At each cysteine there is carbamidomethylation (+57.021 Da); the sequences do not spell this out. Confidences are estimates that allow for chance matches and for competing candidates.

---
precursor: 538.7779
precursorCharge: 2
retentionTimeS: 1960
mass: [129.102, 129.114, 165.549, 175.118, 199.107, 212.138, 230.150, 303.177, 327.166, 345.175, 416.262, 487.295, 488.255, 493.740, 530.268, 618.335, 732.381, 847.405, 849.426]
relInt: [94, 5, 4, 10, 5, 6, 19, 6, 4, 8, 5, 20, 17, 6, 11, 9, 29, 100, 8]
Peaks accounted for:
175.118: y1
303.177: y2
416.262: y3
487.295: y4
618.335: y5
732.381: y6
847.405: y7
488.255: y8++
230.150: b2
345.175: b3
212.138: b2-H2O
327.166: b3-H2O
530.268: precursor-NH3++
129.114: R immonium
Candidates: {"TKDNMALQR": "99%"}
PTMs: none
Theoretical neutral mass: 1075.5444 Da
Mass error: -3.0 ppm
Explained intensity: 68%
Bond coverage: 8 of 8
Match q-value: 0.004
Precursor neutral mass: 1075.541 Da
Order not fixed by the main ion series: none

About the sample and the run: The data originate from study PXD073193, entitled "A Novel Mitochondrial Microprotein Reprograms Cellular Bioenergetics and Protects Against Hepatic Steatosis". The sample was prepared from Homo sapiens. The study looks for proteins that interact with MNP33, a newly found 28-amino-acid mitochondrial microprotein that protects against hepatic steatosis. Proteins were immunoprecipitated from human cells, run on a gel, and excised bands were analysed by LC-MS/MS in duplicate experiments. Conditions of this sample: extract: immunoprecipitate, in-gel tryptic digest. Digest: trypsin. The spectra come from Orbitrap Exploris 480, and fragmentation was by HCD.